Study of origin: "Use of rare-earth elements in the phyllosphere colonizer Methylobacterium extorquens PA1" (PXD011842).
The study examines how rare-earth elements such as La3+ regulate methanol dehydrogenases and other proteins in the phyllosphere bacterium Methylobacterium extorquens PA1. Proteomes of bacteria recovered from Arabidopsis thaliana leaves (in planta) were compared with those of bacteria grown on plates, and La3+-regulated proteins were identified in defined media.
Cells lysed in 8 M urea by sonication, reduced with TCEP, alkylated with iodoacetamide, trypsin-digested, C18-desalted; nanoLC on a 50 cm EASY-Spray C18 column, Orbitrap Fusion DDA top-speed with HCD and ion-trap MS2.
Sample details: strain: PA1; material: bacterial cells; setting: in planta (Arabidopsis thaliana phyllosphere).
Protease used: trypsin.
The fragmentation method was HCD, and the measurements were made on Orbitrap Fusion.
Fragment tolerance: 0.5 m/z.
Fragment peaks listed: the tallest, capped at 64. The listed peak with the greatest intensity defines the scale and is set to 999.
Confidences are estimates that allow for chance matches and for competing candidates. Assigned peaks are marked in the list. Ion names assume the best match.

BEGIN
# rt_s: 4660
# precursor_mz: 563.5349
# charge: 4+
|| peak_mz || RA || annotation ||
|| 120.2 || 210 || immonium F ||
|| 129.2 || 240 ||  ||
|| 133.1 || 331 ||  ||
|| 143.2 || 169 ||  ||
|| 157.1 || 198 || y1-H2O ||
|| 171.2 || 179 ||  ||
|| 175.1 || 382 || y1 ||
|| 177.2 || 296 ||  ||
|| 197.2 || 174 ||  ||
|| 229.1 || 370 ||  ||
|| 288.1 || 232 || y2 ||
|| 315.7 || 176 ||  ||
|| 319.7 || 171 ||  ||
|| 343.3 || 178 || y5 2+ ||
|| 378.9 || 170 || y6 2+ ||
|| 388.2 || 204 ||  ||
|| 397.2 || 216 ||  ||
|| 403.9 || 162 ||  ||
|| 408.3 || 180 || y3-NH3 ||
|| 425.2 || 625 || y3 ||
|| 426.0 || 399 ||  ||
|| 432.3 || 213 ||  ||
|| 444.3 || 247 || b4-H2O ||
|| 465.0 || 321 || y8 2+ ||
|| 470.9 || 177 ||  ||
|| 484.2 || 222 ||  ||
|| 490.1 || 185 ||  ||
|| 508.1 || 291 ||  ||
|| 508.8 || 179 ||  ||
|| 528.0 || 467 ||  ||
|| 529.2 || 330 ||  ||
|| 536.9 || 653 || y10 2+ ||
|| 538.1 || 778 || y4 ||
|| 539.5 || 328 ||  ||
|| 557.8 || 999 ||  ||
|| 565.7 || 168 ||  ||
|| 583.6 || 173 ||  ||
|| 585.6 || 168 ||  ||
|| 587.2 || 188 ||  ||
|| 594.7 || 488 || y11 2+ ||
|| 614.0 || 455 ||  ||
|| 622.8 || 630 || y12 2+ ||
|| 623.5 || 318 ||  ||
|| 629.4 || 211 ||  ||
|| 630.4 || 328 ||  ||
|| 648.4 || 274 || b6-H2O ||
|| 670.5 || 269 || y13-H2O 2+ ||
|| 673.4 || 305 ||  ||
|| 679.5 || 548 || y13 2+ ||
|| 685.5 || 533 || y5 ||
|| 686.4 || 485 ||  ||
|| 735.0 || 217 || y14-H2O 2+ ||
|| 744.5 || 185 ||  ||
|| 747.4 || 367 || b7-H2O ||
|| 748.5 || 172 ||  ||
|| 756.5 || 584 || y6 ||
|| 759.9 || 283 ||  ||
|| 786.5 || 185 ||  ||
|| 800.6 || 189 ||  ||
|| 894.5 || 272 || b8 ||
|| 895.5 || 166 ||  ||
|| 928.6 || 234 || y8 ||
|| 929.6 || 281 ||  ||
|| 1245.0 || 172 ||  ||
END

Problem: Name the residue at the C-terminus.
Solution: R, arginine.

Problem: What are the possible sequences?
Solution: EKGFGFVELGDGSGDAFLHIR (prob. 99%)